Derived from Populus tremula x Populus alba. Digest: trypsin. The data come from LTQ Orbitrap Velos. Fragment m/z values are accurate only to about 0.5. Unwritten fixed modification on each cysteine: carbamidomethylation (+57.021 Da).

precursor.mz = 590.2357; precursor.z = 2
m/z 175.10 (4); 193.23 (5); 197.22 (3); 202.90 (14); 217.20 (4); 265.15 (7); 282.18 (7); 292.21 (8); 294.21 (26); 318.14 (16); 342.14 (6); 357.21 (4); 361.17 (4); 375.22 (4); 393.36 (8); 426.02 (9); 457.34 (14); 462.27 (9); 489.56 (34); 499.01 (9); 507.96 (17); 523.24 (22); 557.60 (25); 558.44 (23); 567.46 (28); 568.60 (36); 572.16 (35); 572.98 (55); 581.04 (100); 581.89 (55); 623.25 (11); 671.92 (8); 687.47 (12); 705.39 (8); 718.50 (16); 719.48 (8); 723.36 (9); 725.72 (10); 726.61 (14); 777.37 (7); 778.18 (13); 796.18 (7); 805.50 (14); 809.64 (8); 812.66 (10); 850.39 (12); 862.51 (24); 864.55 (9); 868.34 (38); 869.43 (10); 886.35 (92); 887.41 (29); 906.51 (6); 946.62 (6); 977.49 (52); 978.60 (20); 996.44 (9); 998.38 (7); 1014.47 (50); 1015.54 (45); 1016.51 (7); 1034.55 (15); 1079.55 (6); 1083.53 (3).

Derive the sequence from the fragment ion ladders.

Precursor: m/z 590.2357; charge: 2+; neutral mass: 1178.457 Da.

Beginning at water plus a proton (19.018), read the y ions from the C-terminus:
y2 294.21: +275.19 = maybe C(+57.02) + D, or F + K/Q, or K/Q + M(+15.99); order not shown
y3 457.34: +163.13 = Y
y5 718.50: +261.16 = maybe C(+57.02) + T, or F + N, or M(+15.99) + N; order not shown
y6 805.50: +87.00 = S
y7 862.51: +57.01 = G
y8 977.49: +114.98 = D
Beyond the last y ion, up to the whole peptide (MH+): 201.97 = maybe A + M, or D + S, or T + T; order not shown

b ions: N-terminus first, starting mass one proton (1.007):
b ion 318.14: +317.13 = maybe M + W; order not shown
b ion 375.22: +57.08 = G
b ion 462.27: +87.05 = S
b ion 723.36: +261.09 = maybe C(+57.02) + T, or F + N, or M(+15.99) + N; order not shown
b ion 886.35: +162.99 = Y
b ion 1014.47: +128.12 = K/Q
From the final b ion to the whole peptide (MH+ minus water): 146.98 = F

Reading, N- to C-terminus: {201.97}DGS{261.09}Y(K/Q)F (unresolved stretches are given as masses).

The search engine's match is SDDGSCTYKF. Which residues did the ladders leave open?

Gap 201.97 -> SD (202.059)
Gap 261.09 -> C(cam)T (261.078)
Its calculated mass is 1178.455 Da, and the precursor gives 1178.457.

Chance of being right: 99%
Peak labels: 294.21 (y2+) | 457.34 (y3+) | 718.50 (y5+) | 805.50 (y6+) | 862.51 (y7+) | 977.49 (y8+) | 489.56 (y8++) | 318.14 (b3+) | 375.22 (b4+) | 462.27 (b5+) | 723.36 (b7+) | 886.35 (b8+) | 1014.47 (b9+) | 507.96 (b9++) | 357.21 (b4-H2O+) | 705.39 (b7-H2O+) | 868.34 (b8-H2O+) | 996.44 (b9-H2O+) | 175.10 (a2+) | 581.04 (precursor-H2O++) | 719.48 (y5+ M+1) | 869.43 (b8-H2O+ M+1) | 887.41 (b8+ M+1) | 978.60 (y8+ M+1)